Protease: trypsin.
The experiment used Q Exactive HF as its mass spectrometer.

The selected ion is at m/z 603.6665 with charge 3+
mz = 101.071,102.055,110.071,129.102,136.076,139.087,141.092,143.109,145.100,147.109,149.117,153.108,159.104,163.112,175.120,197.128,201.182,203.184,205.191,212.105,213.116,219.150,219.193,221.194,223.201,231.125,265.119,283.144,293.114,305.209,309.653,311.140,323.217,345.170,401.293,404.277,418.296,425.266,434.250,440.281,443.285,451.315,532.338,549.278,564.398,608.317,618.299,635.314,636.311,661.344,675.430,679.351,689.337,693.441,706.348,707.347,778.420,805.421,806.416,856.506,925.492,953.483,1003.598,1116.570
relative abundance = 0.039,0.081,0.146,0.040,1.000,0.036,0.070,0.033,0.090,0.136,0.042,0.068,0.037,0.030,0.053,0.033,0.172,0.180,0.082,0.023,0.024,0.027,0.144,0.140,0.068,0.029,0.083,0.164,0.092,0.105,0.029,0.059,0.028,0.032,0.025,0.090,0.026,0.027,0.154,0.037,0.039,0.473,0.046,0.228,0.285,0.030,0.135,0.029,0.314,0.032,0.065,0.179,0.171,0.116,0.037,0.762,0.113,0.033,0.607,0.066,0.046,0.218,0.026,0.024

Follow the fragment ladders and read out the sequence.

The 3+ precursor ion, m/z 603.6665, has neutral mass 1807.978 Da.

y series, reading in from the C-terminus, initial value water plus a proton (19.018):
y1 451.315: +432.297 = K(+304.21)
y2 564.398: +113.083 = L/I
y3 693.441: +129.043 = E
y4 856.506: +163.065 = Y
Final y -> MH+: 952.48 = a gap (residues unknown)

b fragments, read from the N-terminus, starting with one proton (1.007):
b1 434.250: +433.243 = E with the terminal +304.21
b2 549.278: +115.028 = D
b3 636.311: +87.033 = S
b4 707.347: +71.036 = A
b5 806.416: +99.069 = V
b6 953.483: +147.067 = F

[iTRAQ8plex]-EDSAVFYELK[iTRAQ8plex] matches; calculated mass 1807.982 Da. Caveat: nothing in these steps tells L from I.

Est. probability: 99%
Identified fragments: 136.076 imm(Y) | 707.347 b4 | 806.416 b5 | 451.315 y1 | 636.311 b3 | 564.398 y2 | 549.278 b2 | 953.483 b6 | 679.351 a4 | 689.337 b4-H2O | 283.144 int FY-CO | 434.250 b1 | 618.299 b3-H2O | 693.441 y3 | 778.420 a5 | 305.209 intact tag | 293.114 int YE | 265.119 int YE-CO | 102.055 imm(E) | 856.506 y4 | 675.430 y3-H2O | 311.140 int FY | 925.492 a6 | 608.317 a3